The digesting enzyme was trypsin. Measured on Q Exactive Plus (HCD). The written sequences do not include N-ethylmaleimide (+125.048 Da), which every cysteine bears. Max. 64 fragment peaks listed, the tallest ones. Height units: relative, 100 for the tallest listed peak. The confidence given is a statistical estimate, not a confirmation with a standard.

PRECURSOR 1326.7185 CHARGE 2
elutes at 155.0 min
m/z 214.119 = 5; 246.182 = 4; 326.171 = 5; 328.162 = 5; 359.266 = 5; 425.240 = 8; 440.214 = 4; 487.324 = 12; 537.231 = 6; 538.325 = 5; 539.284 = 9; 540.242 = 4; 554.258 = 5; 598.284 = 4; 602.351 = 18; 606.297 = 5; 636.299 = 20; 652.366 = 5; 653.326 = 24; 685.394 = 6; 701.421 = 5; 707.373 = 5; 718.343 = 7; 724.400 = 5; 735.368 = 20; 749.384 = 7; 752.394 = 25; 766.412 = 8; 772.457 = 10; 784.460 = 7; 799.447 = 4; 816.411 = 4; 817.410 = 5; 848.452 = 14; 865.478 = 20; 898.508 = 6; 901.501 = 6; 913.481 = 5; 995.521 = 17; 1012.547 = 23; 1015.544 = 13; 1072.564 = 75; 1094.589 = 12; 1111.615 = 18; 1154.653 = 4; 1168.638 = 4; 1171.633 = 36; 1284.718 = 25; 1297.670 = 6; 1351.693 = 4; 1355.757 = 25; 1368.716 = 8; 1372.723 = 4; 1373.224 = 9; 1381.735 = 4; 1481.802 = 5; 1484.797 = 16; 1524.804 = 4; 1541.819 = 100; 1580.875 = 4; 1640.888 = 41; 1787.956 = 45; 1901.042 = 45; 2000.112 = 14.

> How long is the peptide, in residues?
25 residues in total.

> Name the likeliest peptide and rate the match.
VNNPDLVLFVGEALVGNEAVDQLVK (prob. 0.99)

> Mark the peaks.
1541.819,y15
1072.564,y10
1787.956,y17
1901.042,y18
1640.888,y16
1171.633,y11
752.394,b7
1355.757,y13
1284.718,y12
653.326,b6
1012.547,b9
735.368,b7-NH3
865.478,b8
636.299,b6-NH3
1111.615,b10
602.351,y5
995.521,b9-NH3
1484.797,y14
848.452,b8-NH3
2000.112,y19
1015.544,y9
1094.589,b10-NH3
487.324,y4
772.457,y7
425.240,internal PDLV
1368.716,b13
901.501,y8
685.394,internal PDLVLF
1297.670,b12
326.171,internal PDL
701.421,y6
538.325,internal PDLVL
1481.802,b14
328.162,b3
724.400,a7
359.266,y3
214.119,b2
440.214,internal NPDL
540.242,b5
1580.875,b15
1168.638,b11
246.182,y2
1524.804,y15-NH3
1351.693,b13-NH3

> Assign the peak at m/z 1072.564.
Ion: y10. m/z: 1072.564. Corresponds to the last 10 residues (GNEAVDQLVK), charge 1+.

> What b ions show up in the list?
b2, b3, b5, b6, b7, b8, b9, b10, b11, b12, b13, b14 and b15.

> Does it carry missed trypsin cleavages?
No missed cleavages.

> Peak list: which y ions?
y2, y3, y4, y5, y6, y7, y8, y9, y10, y11, y12, y13, y14, y15, y16, y17, y18 and y19.